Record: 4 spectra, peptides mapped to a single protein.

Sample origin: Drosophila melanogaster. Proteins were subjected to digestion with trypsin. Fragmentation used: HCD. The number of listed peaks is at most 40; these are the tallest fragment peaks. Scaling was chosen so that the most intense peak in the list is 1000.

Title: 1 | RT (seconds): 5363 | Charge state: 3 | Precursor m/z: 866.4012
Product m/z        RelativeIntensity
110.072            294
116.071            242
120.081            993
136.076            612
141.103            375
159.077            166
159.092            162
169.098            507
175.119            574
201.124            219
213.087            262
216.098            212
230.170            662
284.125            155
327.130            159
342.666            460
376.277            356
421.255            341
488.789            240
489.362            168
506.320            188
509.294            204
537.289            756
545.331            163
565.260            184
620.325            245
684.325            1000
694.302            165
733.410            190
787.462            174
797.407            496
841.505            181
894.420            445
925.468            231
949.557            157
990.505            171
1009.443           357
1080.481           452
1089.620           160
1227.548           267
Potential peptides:
  (+229.16)-SGYM(+15.99)LQETSQFADSIEQMMR (confidence 99%)
Annotation:
175.119 → y1
565.260 → y4
694.302 → y5
894.420 → y7
1009.443 → y8
1080.481 → y9
1227.548 → y10
537.289 → b3
684.325 → b4
797.407 → b5
925.468 → b6
620.325 → b4-CH4SO
733.410 → b5-CH4SO
509.294 → a3
201.124 → internal SI
216.098 → internal SQ
120.081 → immonium F
136.076 → immonium Y
230.170 → intact tag

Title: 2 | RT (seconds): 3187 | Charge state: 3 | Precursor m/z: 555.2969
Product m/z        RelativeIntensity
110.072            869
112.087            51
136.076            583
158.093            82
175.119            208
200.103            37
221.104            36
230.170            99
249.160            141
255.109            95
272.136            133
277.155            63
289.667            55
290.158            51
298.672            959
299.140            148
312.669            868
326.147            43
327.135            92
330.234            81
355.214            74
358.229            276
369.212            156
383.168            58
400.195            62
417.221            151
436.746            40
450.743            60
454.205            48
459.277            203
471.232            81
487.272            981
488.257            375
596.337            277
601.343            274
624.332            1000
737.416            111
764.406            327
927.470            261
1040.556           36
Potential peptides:
  (+229.16)-QEHIYYIAGANR (confidence 99%)
Annotation:
175.119 → y1
417.221 → y4
488.257 → y5
601.343 → y6
764.406 → y7
927.470 → y8
1040.556 → y9
358.229 → b1
487.272 → b2
624.332 → b3
312.669 → b3++
737.416 → b4
369.212 → b4++
450.743 → b5++
158.093 → y1-NH3
272.136 → y2-NH3
400.195 → y4-NH3
471.232 → y5-NH3
330.234 → a1
459.277 → a2
596.337 → a3
200.103 → internal AGA
249.160 → internal IY-CO
277.155 → internal IY
299.140 → internal YY-CO
327.135 → internal YY
110.072 → immonium H
112.087 → immonium R-NH3
136.076 → immonium Y
230.170 → intact tag

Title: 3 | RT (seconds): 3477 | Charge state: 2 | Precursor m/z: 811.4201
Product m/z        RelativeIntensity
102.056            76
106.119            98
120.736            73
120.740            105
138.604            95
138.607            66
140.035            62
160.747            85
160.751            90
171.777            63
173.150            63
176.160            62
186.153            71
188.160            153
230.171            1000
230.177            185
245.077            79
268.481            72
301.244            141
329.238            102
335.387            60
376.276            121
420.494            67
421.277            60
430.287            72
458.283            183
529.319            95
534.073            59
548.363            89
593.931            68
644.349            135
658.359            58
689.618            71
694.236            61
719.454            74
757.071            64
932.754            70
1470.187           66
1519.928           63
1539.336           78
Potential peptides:
  (+229.16)-VEADEADDTAK(+229.16) (confidence 99%)
Annotation:
376.276 → y1
548.363 → y3
329.238 → b1
458.283 → b2
529.319 → b3
644.349 → b4
301.244 → a1
430.287 → a2
102.056 → immonium E
230.171 → intact tag

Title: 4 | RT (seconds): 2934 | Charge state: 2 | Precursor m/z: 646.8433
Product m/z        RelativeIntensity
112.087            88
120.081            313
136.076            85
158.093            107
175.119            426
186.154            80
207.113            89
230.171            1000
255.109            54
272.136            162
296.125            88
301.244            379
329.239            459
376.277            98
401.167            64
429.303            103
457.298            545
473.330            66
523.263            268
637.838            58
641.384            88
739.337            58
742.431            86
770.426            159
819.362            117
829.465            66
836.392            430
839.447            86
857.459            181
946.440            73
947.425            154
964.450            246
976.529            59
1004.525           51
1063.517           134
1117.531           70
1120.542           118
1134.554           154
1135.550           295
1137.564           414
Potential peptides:
  (+229.16)-VQPSESFNR (confidence 99%)
Annotation:
175.119 → y1
523.263 → y4
739.337 → y6
836.392 → y7
964.450 → y8
329.239 → b1
457.298 → b2
641.384 → b4
770.426 → b5
857.459 → b6
1004.525 → b7
158.093 → y1-NH3
272.136 → y2-NH3
819.362 → y7-NH3
946.440 → y8-H2O
947.425 → y8-NH3
839.447 → b6-H2O
301.244 → a1
429.303 → a2
742.431 → a5
829.465 → a6
976.529 → a7
637.838 → p-H2O++
401.167 → internal PSES
112.087 → immonium R-NH3
120.081 → immonium F
230.171 → intact tag

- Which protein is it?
  Heat shock protein 83 (Gp93, Q9VAY2).

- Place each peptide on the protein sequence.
  VQPSESFNR (392-400), QEHIYYIAGANR (532-543), VEADEADDTAK (698-708), SGYMLQETSQFADSIEQMMR (722-741).

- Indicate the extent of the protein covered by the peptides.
  Coverage 7% (52/787 residues).